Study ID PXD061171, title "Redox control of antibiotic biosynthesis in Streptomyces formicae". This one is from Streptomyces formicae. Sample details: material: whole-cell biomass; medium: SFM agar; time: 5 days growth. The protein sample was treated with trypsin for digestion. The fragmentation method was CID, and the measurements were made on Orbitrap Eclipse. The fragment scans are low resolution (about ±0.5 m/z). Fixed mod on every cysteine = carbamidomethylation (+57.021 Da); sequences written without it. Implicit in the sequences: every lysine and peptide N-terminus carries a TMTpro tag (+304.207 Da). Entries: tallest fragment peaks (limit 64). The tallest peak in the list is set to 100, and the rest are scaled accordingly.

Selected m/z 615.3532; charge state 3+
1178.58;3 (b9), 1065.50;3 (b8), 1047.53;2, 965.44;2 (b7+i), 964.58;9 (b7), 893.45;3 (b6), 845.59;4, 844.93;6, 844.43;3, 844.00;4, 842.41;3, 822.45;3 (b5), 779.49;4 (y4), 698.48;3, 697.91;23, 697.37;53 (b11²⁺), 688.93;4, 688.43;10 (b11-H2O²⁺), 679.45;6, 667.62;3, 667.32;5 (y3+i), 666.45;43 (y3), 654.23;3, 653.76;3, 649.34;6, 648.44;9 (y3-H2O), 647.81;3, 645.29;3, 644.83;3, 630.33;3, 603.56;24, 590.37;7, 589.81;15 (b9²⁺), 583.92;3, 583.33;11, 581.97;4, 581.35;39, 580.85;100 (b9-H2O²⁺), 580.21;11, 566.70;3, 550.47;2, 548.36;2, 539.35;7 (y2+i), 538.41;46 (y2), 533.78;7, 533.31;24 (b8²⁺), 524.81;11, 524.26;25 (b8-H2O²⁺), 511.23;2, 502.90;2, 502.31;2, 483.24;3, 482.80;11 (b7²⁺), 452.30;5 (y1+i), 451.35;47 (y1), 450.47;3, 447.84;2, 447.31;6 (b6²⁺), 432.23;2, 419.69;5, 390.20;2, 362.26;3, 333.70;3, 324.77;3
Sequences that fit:
1. MSDLAAATLQSK [almost certain]
Formula: C67[13C]14H140N16[15N]4O25S | Monoisotopic mass: 1843.0370 Da | Precursor mass error: +0.4 ppm | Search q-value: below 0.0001 | Residues whose order the peaks leave open: M1-A5